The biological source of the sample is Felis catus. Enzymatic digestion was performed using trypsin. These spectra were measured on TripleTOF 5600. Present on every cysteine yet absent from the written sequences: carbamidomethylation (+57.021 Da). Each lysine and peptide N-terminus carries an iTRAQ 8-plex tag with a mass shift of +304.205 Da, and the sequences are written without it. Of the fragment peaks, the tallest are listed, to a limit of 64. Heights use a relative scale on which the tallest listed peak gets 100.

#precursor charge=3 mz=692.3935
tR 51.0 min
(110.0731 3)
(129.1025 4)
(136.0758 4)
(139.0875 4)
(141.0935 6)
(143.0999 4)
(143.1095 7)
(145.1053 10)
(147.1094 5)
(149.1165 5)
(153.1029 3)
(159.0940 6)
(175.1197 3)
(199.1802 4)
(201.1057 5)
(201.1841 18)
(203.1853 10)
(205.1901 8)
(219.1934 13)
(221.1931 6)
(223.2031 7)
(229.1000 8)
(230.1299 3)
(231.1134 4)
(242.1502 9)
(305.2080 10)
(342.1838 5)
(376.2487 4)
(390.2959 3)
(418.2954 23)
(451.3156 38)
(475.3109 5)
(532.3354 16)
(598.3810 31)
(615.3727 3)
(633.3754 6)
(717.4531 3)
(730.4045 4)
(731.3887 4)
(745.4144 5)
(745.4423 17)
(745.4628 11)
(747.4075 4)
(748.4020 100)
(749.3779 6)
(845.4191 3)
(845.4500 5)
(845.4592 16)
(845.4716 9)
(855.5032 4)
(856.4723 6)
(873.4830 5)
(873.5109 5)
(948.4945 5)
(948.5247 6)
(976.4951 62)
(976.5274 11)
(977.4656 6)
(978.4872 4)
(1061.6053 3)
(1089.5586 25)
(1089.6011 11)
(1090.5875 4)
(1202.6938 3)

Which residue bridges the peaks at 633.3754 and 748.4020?
With a residue mass of 115.0269, aspartate (D) matches the gap of 115.0266.

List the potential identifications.
1. LNTDPMLLQFFK - 99%

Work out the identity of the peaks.
b(4)	748.4020
b(6)	976.4951
y(1)	451.3156
y(2)	598.3810
b(1)	418.2954
b(2)	532.3354
b(7)	1089.6011
y(3)	745.4628
int. LQ	242.1502
b(5)	845.4716
int. PM	229.1000
b(3)	633.3754
y(4)-NH3	856.4723
y(4)	873.5109
int. PM-CO	201.1057
int. PML	342.1838
y(4)-H2O	855.5032
b(4)-H2O	730.4045
b(4)-NH3	731.3887
a(1)	390.2959
b(8)	1202.6938
b(3)-H2O	615.3727

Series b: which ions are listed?
b1, b2, b3, b4, b5, b6, b7 and b8.